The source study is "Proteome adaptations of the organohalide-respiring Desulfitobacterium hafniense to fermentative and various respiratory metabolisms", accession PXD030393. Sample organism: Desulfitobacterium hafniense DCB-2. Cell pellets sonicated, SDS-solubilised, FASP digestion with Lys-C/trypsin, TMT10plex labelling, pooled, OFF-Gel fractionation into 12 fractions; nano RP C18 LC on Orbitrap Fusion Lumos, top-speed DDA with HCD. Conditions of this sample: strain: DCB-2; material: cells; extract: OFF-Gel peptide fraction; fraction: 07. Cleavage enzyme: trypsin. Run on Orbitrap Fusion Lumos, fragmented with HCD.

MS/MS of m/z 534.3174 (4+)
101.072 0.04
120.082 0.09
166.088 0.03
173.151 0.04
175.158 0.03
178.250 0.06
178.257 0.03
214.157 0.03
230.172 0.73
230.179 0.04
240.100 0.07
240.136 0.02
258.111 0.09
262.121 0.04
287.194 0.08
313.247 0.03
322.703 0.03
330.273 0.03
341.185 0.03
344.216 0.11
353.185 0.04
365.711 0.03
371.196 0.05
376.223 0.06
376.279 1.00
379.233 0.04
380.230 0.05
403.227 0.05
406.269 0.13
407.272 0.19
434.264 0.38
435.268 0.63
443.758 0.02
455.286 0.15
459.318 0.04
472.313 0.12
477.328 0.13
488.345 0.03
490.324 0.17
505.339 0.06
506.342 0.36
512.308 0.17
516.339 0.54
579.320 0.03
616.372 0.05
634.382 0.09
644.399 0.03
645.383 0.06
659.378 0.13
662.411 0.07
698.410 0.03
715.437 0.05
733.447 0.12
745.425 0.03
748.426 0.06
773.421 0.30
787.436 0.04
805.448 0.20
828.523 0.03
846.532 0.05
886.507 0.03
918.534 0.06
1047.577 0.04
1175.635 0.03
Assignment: [TMT6plex]-GFVTNGLEQIIAQGTK[TMT6plex] [high, 99%]
Mods: a TMT 6/10/11-plex tag on the N-terminus and a TMT 6/10/11-plex tag on K16; Precursor mass error: +9.6 ppm; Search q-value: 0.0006; Stretches of unproven order: V3-T4, Q13-G14
Assignments: 376.279 = y1, 477.328 = y2, 662.411 = y4, 733.447 = y5, 846.532 = y6, 287.194 = b1, 434.264 = b2, 634.382 = b4, 748.426 = b5, 805.448 = b6, 918.534 = b7, 1047.577 = b8, 1175.635 = b9, 459.318 = y2-H2O, 516.339 = y3-H2O, 644.399 = y4-H2O, 645.383 = y4-NH3, 322.703 = y4-H2O++, 715.437 = y5-H2O, 828.523 = y6-H2O, 616.372 = b4-H2O, 787.436 = b6-H2O, 406.269 = a2, 505.339 = a3, 240.100 = internal EQ-H2O, 258.111 = internal EQ, 353.185 = internal LEQ-H2O, 371.196 = internal LEQ, 101.072 = imm Q, 120.082 = imm F, 230.172 = whole tag